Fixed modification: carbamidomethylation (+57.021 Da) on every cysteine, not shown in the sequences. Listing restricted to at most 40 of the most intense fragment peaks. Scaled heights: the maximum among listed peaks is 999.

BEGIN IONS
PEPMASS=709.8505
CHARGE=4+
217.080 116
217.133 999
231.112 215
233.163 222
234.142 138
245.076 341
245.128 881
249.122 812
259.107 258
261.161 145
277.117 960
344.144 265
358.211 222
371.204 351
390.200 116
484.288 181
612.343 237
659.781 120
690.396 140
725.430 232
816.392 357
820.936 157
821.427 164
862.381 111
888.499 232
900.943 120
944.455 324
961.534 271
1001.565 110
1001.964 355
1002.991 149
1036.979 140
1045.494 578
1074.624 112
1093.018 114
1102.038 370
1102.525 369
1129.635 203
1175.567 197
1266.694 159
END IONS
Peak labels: y2 234.142 | y3 371.204 | y4 484.288 | y5 612.343 | y6 725.430 | y7 888.499 | y8 1001.565 | y9 1129.635 | y10 1266.694 | y11++ 690.396 | y13++ 820.936 | y14++ 900.943 | y15++ 944.455 | y16++ 1001.964 | y17++ 1045.494 | y18++ 1102.038 | y19++ 1175.567 | y20+++ 816.392 | b2 277.117 | b3 390.200 | y17-NH3++ 1036.979 | y18-H2O++ 1093.018 | b2-H2O 259.107 | a2 249.122 | internal-PF-CO 217.133 | internal-FL-CO 233.163 | internal-PF 245.128 | internal-FL 261.161 | internal-FLP 358.211 | y13++ isotope 821.427 | y18++ isotope 1102.525
Match: EFLPFLSDSCCTLHQLYLQIHSK [almost certain]
Modified residues: only the fixed ones; Share of listed intensity explained: 85%; Backbone bonds with an ion: 19 of 22; Organism: Homo sapiens; Measured neutral mass: 2835.373 Da

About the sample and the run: Biological source: Homo sapiens. MS instrument: Q Exactive.